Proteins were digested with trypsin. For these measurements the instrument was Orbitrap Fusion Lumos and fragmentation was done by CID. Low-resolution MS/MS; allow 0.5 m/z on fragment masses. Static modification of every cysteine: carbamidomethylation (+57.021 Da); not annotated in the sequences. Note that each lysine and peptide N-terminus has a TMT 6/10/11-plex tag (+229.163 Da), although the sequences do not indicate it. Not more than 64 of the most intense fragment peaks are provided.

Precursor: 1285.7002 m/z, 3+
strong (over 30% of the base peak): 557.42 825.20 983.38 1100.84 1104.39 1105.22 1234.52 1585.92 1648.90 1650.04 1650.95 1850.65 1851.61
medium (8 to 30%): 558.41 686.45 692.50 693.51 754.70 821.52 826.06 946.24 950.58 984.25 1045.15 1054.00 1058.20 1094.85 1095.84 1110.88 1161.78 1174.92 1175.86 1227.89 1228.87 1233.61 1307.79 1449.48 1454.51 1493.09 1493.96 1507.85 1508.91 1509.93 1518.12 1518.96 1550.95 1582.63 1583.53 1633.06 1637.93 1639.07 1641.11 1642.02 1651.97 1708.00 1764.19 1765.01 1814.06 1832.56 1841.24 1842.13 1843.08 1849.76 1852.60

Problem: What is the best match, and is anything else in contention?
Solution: {"VIDEANSSKMDLESQIESLKEELGFLSR": "very likely, 90%"}

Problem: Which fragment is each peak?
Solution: 692.50 is y6, 821.52 is y7, 950.58 is y8, 1307.79 is y9, 1507.85 is y11, 754.70 is y11++, 983.38 is y15++, 1104.39 is y17++, 1161.78 is y18++, 1449.48 is y21++, 1493.09 is y22++, 1650.04 is y25++, 1764.19 is y27++, 557.42 is b3, 686.45 is b4, 1648.90 is b11, 825.20 is b11++, 946.24 is b13++, 1054.00 is b15++, 1174.92 is b17++, 1518.12 is b21++, 1582.63 is b22++, 1639.07 is b23++, 1841.24 is b27++, 1508.91 is b21-H2O++, 558.41 is b3 iso1

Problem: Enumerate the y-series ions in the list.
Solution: y6, y7, y8, y9, y11, y15, y17, y18, y21, y22, y25 and y27.

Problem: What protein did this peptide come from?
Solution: Phakinin (BFSP2, Q28177, Bos taurus), residues 212 to 239.